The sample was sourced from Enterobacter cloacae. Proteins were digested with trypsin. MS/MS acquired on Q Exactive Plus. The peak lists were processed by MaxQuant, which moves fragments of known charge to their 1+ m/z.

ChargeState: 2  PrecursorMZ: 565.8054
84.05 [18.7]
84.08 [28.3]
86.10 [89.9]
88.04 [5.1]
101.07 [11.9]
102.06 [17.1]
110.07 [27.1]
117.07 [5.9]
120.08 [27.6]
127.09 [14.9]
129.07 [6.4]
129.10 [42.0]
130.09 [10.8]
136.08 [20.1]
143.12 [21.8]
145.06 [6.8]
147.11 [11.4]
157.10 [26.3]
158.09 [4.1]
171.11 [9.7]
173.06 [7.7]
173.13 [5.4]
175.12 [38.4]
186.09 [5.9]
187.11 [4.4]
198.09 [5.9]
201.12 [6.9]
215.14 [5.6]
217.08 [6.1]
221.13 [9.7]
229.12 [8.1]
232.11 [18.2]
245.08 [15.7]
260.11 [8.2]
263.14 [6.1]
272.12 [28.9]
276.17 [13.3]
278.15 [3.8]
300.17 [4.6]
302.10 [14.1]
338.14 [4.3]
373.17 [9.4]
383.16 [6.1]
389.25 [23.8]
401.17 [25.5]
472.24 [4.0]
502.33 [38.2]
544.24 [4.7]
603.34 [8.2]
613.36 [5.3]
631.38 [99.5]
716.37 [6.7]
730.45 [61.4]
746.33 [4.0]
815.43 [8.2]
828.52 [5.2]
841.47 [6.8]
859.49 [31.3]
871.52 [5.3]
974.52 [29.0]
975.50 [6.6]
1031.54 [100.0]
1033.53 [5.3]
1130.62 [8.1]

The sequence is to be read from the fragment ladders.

Precursor m/z 565.8054, charge 2+, neutral mass 1129.596 Da.

y ladder, read from the C-terminal end, beginning with water plus a proton (19.018):
y1 175.12: +156.10 = R
y2 276.17: +101.05 = T
y3 389.25: +113.08 = L/I
y4 502.33: +113.08 = L/I
y5 631.38: +129.05 = E
y6 730.45: +99.07 = V
y7 859.49: +129.04 = E
y8 974.52: +115.03 = D
y9 1031.54: +57.02 = G
Between the last y ion and the whole peptide (MH+): 99.06 = V

b series (read from the N-terminus; start 1.007, a proton):
b ion 157.10: +156.09 = a gap that could be R, or G + V
b ion 272.12: +115.02 = D
b ion 401.17: +129.05 = E

With a calculated mass of 1129.598 Da, VGDEVEILTR is the matched peptide. Telling L from I takes more than these masses.

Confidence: 99%
Peak assignments:
- imm E-H2O, 84.05
- imm L/I, 86.10
- imm D, 88.04
- imm E, 102.06
- a2, 129.10
- int(GD-CO), 145.06
- b2, 157.10
- y1-NH3, 158.09
- int(GD), 173.06
- y1, 175.12
- int(EV-CO), 201.12
- int(LT), 215.14
- int(DE-CO), 217.08
- int(EV), 229.12
- int(DE), 245.08
- b3, 272.12
- y2, 276.17
- int(GDE), 302.10
- a4, 373.17
- b4-H2O, 383.16
- y3, 389.25
- b4, 401.17
- y4, 502.33
- y5-H2O, 613.36
- y5, 631.38
- y6, 730.45
- y7-H2O, 841.47
- y7, 859.49
- y8, 974.52
- y9, 1031.54